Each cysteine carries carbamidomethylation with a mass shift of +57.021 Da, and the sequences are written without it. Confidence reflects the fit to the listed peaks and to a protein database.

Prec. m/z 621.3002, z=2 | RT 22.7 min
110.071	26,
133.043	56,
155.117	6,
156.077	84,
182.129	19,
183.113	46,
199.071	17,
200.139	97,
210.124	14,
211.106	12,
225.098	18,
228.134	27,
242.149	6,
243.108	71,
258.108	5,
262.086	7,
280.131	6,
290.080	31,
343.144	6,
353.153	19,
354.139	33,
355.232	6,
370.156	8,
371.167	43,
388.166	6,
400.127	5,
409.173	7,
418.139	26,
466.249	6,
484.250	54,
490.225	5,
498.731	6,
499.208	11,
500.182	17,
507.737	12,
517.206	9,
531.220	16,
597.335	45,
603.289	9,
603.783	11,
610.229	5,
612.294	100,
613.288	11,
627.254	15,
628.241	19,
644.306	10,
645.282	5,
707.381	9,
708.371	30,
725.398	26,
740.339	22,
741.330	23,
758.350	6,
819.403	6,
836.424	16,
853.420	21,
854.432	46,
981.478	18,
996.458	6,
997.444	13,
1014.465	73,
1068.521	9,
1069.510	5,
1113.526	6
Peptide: QVCEQLIQSH 0.99
Mods: only the fixed ones | Molecular formula: C51H84N16O18S | Bonds covered: 9 of 9 | Specificity: one end was not made by the enzyme
Peaks accounted for: 612.294 [p-H2O^2]; 200.139 [a2]; 156.077 [y1]; 1014.465 [y8]; 243.108 [y2]; 133.043 [Imm-C(cam)]; 484.250 [y4]; 854.432 [y7]; 597.335 [y5]; 371.167 [y3]; 354.139 [y3-NH3]; 290.080 [int CE]; 708.371 [y6-NH3]; 228.134 [b2]; 418.139 [int CEQ]; 110.071 [Imm-H]; 725.398 [y6]; 741.330 [b6-NH3]; 740.339 [b6-H2O]; 853.420 [b7-H2O]; 353.153 [y3-H2O]; 628.241 [b5-NH3]; 225.098 [y2-H2O]; 981.478 [b8-H2O]; 500.182 [b4-NH3]; 836.424 [y7-H2O]; 531.220 [int CEQL]; 627.254 [b5-H2O]; 210.124 [b2-H2O]; 997.444 [y8-NH3]; 507.737 [y8^2]; 211.106 [b2-NH3]; 1068.521 [b9-H2O]; 707.381 [y6-H2O]; 517.206 [b4]; 370.156 [b3-H2O]; 262.086 [int CE-CO]; 996.458 [y8-H2O]; 1113.526 [y9]; 758.350 [b6]; 498.731 [y8-H2O^2]; 388.166 [b3]; 242.149 [int QL]; 355.232 [int QLI]; 400.127 [int CEQ-H2O]; 258.108 [int EQ]

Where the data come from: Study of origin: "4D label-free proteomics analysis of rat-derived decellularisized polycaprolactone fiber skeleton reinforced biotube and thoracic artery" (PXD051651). Species: Rattus norvegicus. Sample details: material: decellularized polycaprolactone fiber reinforced biotube. Digestion of the proteins employed trypsin. Fragment spectra were generated by HCD and measured on Orbitrap Fusion.